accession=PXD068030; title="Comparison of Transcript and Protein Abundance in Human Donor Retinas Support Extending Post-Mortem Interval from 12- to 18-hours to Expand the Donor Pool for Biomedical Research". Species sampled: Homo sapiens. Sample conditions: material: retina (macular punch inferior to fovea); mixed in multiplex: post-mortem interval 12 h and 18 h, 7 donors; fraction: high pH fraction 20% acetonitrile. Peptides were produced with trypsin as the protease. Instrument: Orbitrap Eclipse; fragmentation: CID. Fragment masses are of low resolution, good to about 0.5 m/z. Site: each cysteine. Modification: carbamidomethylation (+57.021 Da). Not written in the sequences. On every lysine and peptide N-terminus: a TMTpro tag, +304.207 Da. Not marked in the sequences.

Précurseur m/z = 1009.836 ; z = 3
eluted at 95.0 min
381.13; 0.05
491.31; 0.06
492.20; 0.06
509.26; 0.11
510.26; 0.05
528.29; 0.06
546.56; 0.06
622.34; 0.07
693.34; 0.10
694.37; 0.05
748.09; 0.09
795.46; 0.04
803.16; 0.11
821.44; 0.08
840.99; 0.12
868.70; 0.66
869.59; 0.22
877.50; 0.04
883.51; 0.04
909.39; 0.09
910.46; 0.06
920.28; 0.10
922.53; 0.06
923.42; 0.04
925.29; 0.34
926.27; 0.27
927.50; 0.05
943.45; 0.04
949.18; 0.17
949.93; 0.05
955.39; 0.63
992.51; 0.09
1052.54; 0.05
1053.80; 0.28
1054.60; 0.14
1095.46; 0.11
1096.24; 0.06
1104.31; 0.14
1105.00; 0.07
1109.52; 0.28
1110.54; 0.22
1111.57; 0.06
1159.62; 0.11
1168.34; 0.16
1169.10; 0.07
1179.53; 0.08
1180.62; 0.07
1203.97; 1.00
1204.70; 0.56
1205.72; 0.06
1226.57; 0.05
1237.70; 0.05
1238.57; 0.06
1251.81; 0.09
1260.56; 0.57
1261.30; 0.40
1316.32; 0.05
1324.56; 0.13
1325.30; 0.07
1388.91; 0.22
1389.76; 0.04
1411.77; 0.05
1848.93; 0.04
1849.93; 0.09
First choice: SEEMQTVQQEQLLQETQALQQSF 90%
Formula: C122[13C]7H208N32[15N]2O47S
Explained intensity: 53%
Protein: Plectin (PLEC, Q15149)
Organism: Homo sapiens
Residues whose order the peaks leave open: S1-Q5, T6-V7, Q9-E10, Q11-L12, Q14-E15, Q21-F23
What each peak is: 1203.97 b18++, 868.70 b12++, 1260.56 b19++, 925.29 b13++, 1109.52 b7+, 1053.80 b15++, 1110.54 b7+ 13C, 1168.34 b17++, 1104.31 b16++, 1324.56 b20++, 509.26 y4+, 1095.46 b16-H2O++ or b16-NH3++, 693.34 y6+, 748.09 b10++, 909.39 b5+, 992.51 b6-H2O+, 1179.53 y10+, 821.44 y7+, 1180.62 y10+ 13C, 491.31 y4-H2O+, 922.53 y8+, 910.46 b5+ 13C, 694.37 y6+ 13C, 381.13 y3+, 510.26 y4+ 13C, 1237.70 b8+, 923.42 y8+ 13C, 1848.93 b13+